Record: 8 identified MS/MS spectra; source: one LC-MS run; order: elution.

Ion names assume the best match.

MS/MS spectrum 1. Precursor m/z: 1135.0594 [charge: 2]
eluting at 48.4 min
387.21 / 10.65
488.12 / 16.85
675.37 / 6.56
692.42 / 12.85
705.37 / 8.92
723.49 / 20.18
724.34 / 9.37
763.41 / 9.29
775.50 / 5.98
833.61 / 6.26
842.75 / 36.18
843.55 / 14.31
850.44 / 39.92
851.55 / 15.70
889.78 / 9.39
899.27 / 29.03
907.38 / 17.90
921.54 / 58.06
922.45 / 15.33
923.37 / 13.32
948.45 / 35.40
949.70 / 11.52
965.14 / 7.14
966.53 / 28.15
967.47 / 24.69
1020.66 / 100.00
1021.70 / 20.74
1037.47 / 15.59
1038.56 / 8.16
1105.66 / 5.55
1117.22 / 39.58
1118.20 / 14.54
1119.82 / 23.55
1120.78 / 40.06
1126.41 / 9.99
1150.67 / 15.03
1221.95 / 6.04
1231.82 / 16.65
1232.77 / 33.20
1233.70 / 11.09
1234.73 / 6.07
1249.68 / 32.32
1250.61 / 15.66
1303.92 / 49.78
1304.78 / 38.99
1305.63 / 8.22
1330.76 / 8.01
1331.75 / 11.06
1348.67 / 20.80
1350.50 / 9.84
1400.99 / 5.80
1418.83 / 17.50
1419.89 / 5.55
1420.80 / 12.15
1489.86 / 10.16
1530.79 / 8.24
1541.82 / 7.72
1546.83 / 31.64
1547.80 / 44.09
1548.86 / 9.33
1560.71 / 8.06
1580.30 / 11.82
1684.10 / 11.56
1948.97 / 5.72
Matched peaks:
| m/z | ion |
|---|---|
| 387.21 | y3 |
| 488.12 | y4 |
| 692.42 | y6 |
| 763.41 | y7 |
| 850.44 | y8 |
| 921.54 | y9 |
| 1020.66 | y10 |
| 1119.82 | y11 |
| 1232.77 | y12 |
| 1303.92 | y13 |
| 1418.83 | y14 |
| 1489.86 | y15 |
| 1546.83 | y16 |
| 1684.10 | y17 |
| 842.75 | y17²⁺ |
| 907.38 | y18²⁺ |
| 723.49 | b6 |
| 966.53 | b9 |
| 1037.47 | b10 |
| 1150.67 | b11 |
| 1249.68 | b12 |
| 1348.67 | b13 |
| 675.37 | y6-NH3 |
| 1400.99 | y14-H2O |
| 705.37 | b6-H2O |
| 948.45 | b9-H2O |
| 1231.82 | b12-H2O |
| 1330.76 | b13-H2O |
| 1126.41 | prec-H2O²⁺ |
| 724.34 | b6 M+1 |
| 922.45 | y9 M+1 |
| 1021.70 | y10 M+1 |
| 1038.56 | b10 M+1 |
| 1233.70 | y12 M+1 |
| 1250.61 | b12 M+1 |
| 1304.78 | y13 M+1 |
Peptide: ELVDEHGADALVVASAGFTPDR
Confidence: 99%
Alternative assignments: n/a

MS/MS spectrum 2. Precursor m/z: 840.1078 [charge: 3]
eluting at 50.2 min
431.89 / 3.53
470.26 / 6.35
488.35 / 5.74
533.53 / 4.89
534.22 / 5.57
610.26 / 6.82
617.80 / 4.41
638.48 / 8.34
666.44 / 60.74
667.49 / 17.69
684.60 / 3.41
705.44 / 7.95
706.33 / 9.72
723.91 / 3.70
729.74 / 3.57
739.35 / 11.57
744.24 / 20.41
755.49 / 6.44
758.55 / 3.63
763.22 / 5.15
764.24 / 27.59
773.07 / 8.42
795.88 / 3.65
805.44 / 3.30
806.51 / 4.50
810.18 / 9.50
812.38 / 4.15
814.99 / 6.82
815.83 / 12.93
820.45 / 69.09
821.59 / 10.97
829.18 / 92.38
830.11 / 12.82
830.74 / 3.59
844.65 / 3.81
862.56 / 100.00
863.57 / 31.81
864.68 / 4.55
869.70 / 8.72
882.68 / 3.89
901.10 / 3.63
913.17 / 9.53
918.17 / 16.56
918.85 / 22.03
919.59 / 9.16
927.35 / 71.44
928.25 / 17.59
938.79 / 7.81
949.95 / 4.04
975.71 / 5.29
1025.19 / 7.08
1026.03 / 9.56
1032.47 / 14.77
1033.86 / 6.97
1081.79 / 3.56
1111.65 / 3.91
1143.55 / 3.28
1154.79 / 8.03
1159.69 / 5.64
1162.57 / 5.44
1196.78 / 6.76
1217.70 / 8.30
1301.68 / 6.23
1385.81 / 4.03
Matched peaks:
| m/z | ion |
|---|---|
| 470.26 | y4 |
| 666.44 | y6 |
| 862.56 | y8 |
| 431.89 | y8²⁺ |
| 488.35 | y9²⁺ |
| 1032.47 | y10 |
| 1217.70 | y12 |
| 1154.79 | b10 |
| 1301.68 | b11 |
| 744.24 | b13²⁺ |
| 829.18 | b15²⁺ |
| 927.35 | b17²⁺ |
| 1025.19 | b19²⁺ |
| 918.17 | b17-H2O²⁺ |
| 667.49 | y6 M+1 |
| 863.57 | y8 M+1 |
Peptide: RLQVETLNAEFNAGLPVPVQHAD
Confidence: 90%
Alternative assignments: n/a

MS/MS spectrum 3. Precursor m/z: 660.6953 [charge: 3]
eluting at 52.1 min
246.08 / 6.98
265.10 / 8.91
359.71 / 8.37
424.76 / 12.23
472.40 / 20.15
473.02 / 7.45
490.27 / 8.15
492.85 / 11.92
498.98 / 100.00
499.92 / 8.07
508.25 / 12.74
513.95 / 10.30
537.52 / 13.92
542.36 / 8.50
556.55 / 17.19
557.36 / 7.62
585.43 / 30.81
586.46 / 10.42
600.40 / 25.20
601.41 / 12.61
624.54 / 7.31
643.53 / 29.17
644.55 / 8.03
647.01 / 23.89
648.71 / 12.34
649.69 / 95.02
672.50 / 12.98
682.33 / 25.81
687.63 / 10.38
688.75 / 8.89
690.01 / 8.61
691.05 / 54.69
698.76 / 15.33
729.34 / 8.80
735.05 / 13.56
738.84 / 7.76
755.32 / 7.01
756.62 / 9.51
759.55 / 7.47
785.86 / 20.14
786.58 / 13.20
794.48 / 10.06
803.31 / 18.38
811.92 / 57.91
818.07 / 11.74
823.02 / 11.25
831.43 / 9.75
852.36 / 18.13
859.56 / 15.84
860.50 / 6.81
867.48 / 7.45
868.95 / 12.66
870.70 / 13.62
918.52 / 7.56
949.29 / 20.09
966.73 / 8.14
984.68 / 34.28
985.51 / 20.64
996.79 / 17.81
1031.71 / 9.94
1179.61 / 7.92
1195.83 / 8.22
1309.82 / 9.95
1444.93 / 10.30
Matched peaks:
| m/z | ion |
|---|---|
| 246.08 | y2 |
| 472.40 | y4 |
| 600.40 | y5 |
| 996.79 | y9 |
| 498.98 | y9²⁺ |
| 698.76 | y13²⁺ |
| 868.95 | y16²⁺ |
| 585.43 | b5 |
| 870.70 | b8 |
| 984.68 | b9 |
| 492.85 | b9²⁺ |
| 1195.83 | b11 |
| 1309.82 | b12 |
| 691.05 | b13²⁺ |
| 755.32 | b14²⁺ |
| 811.92 | b15²⁺ |
| 624.54 | b6-H2O |
| 966.73 | b9-H2O |
| 586.46 | b5 M+1 |
| 601.41 | y5 M+1 |
| 985.51 | b9 M+1 |
Peptide: FPQLVGDINPNNAQILAR
Confidence: 99%
Alternative assignments: n/a

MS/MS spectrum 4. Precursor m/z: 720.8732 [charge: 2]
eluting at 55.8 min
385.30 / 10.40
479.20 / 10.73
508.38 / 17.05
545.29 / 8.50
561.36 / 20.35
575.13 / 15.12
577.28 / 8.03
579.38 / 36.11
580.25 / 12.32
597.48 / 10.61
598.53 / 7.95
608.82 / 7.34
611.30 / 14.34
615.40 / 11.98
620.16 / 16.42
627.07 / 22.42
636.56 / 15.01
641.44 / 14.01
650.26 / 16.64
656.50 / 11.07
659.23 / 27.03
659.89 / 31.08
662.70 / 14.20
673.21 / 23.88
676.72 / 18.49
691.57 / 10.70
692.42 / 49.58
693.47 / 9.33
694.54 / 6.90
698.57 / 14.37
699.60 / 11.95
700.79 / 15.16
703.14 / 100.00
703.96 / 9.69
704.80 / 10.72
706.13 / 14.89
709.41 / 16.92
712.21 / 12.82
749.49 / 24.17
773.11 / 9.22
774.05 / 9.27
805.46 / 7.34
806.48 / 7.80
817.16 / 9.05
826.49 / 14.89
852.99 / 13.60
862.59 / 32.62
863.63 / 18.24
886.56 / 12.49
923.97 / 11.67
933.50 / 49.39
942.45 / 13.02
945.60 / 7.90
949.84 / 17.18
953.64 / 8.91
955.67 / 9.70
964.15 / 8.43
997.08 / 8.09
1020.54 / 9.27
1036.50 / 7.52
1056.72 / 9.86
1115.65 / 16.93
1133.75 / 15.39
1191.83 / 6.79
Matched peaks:
| m/z | ion |
|---|---|
| 579.38 | y6 |
| 692.42 | y7 |
| 805.46 | y8 |
| 749.49 | b6 |
| 862.59 | b7 |
| 1020.54 | b9 |
| 1133.75 | b10 |
| 561.36 | y6-H2O |
| 1115.65 | b10-H2O |
| 508.38 | y5 or b4 |
| 933.50 | y9 or b8 |
| 712.21 | prec-H2O²⁺ |
| 580.25 | y6 M+1 |
| 693.47 | y7 M+1 |
| 863.63 | b7 M+1 |
Peptide: LAC(cam)YQIIASITTS
Confidence: 99%
Alternative assignments: n/a

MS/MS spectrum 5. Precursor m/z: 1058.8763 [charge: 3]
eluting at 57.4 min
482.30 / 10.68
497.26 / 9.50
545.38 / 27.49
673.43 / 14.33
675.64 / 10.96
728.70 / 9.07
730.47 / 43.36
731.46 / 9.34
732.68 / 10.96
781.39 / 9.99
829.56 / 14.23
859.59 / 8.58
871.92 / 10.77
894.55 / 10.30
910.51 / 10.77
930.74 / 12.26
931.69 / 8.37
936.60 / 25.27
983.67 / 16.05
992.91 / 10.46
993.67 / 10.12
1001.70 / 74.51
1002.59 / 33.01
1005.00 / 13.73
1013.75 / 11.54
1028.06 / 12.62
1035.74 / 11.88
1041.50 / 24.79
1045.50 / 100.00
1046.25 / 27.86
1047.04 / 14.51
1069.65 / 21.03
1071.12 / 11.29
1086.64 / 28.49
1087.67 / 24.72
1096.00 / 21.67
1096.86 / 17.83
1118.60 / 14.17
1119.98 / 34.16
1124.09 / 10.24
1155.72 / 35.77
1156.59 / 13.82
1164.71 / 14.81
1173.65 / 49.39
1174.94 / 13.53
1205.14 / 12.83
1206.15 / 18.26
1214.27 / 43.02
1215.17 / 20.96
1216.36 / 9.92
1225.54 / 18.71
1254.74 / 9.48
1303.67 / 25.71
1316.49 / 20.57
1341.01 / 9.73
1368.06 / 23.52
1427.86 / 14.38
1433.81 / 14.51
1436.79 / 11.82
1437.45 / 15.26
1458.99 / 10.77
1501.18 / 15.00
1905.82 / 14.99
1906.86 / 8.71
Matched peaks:
| m/z | ion |
|---|---|
| 545.38 | y4 |
| 673.43 | y5 |
| 730.47 | y6 |
| 829.56 | y7 |
| 930.74 | y8 |
| 1118.60 | y10 |
| 1433.81 | y13 |
| 1001.70 | y18²⁺ |
| 1045.50 | y19²⁺ |
| 1096.00 | y20²⁺ |
| 1225.54 | y23²⁺ |
| 1086.64 | b11 |
| 871.92 | b17²⁺ |
| 1436.79 | b28²⁺ |
| 1501.18 | b29²⁺ |
| 1303.67 | y12-NH3 |
| 482.30 | b5-H2O |
| 1069.65 | b11-NH3 |
| 1155.72 | b12-H2O |
| 1164.71 | b23-H2O²⁺ |
| 1214.27 | b24-H2O²⁺ |
| 1427.86 | b28-H2O²⁺ |
| 1173.65 | b12 or b23²⁺ |
| 731.46 | y6 M+1 |
| 931.69 | y8 M+1 |
| 1087.67 | b11 M+1 |
| 1156.59 | b12-H2O M+1 |
Peptide: SLNNALLSATTSPDDQILTTTSTVGQELQR
Confidence: 90%
Alternative assignments: n/a

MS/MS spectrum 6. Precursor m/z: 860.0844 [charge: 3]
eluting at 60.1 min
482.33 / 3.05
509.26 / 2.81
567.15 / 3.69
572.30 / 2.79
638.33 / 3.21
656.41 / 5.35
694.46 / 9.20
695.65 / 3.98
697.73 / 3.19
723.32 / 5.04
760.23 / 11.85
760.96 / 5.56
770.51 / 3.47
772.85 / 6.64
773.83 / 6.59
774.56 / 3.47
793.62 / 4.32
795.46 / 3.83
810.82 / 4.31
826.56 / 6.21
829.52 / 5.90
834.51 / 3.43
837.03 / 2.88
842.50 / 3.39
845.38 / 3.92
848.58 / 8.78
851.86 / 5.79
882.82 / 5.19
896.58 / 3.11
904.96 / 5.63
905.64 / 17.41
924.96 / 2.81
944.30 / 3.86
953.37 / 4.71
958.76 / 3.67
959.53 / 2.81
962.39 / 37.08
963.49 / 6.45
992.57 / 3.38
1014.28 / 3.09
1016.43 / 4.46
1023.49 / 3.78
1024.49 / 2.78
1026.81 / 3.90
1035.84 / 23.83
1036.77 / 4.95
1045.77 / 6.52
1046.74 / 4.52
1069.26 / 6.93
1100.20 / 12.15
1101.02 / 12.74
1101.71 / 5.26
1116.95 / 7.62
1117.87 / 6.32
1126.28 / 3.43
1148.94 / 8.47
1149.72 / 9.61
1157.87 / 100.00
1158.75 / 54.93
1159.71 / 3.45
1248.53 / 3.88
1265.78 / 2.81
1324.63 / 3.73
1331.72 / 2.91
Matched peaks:
| m/z | ion |
|---|---|
| 694.46 | y6 |
| 958.76 | y8 |
| 1045.77 | y9 |
| 962.39 | y17²⁺ |
| 1035.84 | y18²⁺ |
| 1100.20 | y19²⁺ |
| 1157.87 | y20²⁺ |
| 509.26 | b4 |
| 656.41 | b5 |
| 770.51 | b6 |
| 1148.94 | y20-H2O²⁺ |
| 695.65 | y6 M+1 |
| 1046.74 | y9 M+1 |
Peptide: TYDEFNTYLDSLASTYPHLVTK
Confidence: 90%
Alternative assignments: n/a

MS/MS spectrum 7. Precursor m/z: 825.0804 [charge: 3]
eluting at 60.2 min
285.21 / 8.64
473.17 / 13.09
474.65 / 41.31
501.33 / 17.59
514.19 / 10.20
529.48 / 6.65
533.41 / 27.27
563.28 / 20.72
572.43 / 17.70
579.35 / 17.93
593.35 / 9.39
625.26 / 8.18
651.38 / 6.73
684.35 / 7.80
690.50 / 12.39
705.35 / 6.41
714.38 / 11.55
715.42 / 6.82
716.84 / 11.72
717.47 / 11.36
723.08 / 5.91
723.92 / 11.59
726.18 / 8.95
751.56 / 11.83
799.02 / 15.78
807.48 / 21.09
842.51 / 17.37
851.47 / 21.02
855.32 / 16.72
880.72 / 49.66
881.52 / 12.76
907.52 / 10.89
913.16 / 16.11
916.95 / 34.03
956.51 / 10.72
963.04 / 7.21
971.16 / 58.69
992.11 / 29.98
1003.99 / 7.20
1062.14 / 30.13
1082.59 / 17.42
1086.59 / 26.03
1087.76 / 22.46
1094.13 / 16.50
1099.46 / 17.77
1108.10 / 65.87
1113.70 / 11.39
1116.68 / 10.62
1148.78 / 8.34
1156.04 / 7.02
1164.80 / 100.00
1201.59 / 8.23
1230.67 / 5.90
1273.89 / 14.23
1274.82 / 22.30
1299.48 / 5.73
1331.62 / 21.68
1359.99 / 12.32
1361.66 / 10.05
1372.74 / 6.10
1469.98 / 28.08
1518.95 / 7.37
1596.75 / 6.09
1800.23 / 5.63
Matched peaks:
| m/z | ion |
|---|---|
| 533.41 | y4 |
| 1086.59 | y9 |
| 572.43 | y10²⁺ |
| 716.84 | y13²⁺ |
| 1518.95 | y14 |
| 880.72 | y17²⁺ |
| 1201.59 | y24²⁺ |
| 473.17 | b5 |
| 714.38 | b8 |
| 842.51 | b10 |
| 1113.70 | b13 |
| 1273.89 | b14 |
| 971.16 | b21²⁺ |
| 992.11 | y20-H2O²⁺ |
| 285.21 | b3-H2O |
| 625.26 | b7-H2O |
| 807.48 | b18²⁺ or y15-H2O²⁺ |
| 715.42 | b8 M+1 |
| 1087.76 | y9 M+1 |
Peptide: AAC(cam)AVGIAGAISAC(cam)GGPEDLVC(cam)ILK
Confidence: 99%
Alternative assignments: n/a

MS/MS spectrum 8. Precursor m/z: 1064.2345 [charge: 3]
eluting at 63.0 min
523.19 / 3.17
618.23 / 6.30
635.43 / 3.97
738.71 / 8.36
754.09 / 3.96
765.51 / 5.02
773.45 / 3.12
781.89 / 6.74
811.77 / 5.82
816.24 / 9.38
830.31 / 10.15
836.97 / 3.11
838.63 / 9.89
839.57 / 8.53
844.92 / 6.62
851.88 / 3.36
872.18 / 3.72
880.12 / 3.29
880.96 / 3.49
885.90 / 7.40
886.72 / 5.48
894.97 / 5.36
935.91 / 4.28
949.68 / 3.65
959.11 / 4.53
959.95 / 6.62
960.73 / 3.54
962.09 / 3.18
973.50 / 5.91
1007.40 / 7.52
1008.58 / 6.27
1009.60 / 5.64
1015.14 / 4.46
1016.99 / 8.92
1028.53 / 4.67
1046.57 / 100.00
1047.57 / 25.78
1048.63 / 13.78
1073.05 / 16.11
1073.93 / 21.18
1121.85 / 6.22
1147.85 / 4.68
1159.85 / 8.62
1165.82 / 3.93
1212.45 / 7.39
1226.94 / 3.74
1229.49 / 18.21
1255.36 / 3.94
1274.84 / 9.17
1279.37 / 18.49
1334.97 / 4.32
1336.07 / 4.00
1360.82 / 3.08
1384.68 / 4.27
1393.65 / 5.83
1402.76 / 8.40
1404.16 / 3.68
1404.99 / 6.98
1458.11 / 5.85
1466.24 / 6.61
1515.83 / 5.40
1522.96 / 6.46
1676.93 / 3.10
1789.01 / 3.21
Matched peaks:
| m/z | ion |
|---|---|
| 635.43 | y5 |
| 949.68 | y8 |
| 1046.57 | y9 |
| 1159.85 | y10 |
| 1274.84 | y11 |
| 1402.76 | y12 |
| 1515.83 | y13 |
| 781.89 | b17²⁺ |
| 838.63 | b18²⁺ |
| 1789.01 | b19 |
| 894.97 | b19²⁺ |
| 959.11 | b20²⁺ |
| 1016.99 | b21²⁺ |
| 1073.05 | b22²⁺ |
| 1121.85 | b23²⁺ |
| 1229.49 | b25²⁺ |
| 1466.24 | b29²⁺ |
| 1522.96 | b30²⁺ |
| 1047.57 | y9 M+1 |
Peptide: GDINSAGAHLNLAVTGAIIQDIPSQVNNFIK
Confidence: 90%
Alternative assignments: n/a

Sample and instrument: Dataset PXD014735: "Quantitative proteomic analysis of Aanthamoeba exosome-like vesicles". Species sampled: Acanthamoeba castellanii. Conditions of this sample: strain: ATCC 30010; material: extracellular vesicles from culture supernatant; medium: PYG medium (proteose peptone yeast extract glucose); extract: exosome-like vesicle protein, trypsin digest, desalted. The proteins had been digested by trypsin. Instrument: LTQ Orbitrap, CID. Fragment tolerance: 0.5 m/z.